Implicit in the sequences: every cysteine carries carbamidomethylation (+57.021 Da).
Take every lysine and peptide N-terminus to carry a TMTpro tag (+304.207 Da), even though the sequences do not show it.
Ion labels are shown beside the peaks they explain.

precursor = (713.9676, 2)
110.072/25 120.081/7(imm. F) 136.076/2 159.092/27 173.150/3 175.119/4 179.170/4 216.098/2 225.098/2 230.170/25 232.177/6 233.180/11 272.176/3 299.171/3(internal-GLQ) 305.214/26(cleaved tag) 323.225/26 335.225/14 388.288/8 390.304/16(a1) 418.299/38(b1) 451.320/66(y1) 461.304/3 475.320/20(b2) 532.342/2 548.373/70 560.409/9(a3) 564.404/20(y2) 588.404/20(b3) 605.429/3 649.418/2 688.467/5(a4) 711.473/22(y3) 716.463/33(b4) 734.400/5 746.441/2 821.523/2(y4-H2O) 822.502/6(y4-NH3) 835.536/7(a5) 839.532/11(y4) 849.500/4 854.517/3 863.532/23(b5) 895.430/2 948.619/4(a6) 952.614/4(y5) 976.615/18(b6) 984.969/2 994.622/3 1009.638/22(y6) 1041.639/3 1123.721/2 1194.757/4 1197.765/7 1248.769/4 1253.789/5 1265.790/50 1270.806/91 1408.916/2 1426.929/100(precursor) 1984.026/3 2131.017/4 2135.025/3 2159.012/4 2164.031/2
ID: LGLQFLK (prob. 99%)
Modified residues: only the fixed ones
Elemental formula: C56[13C]14H117N11[15N]4O15
Theoretical neutral mass: 1425.9205 Da
Mass error: +0.1 ppm
Protein match: Probable proline--tRNA ligase, mitochondrial (PARS2, A0A9F2NPZ6)
Species: Python bivittatus
Measured neutral mass: 1425.921 Da

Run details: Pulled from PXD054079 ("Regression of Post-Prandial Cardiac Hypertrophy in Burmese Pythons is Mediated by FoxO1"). The sample derives from Python bivittatus. The enzyme used for digestion was trypsin. Measurements were performed with Q Exactive HF-X as the instrument. These are deconvoluted peaks, so an ion of higher charge, the precursor included, can appear at its 1+ m/z.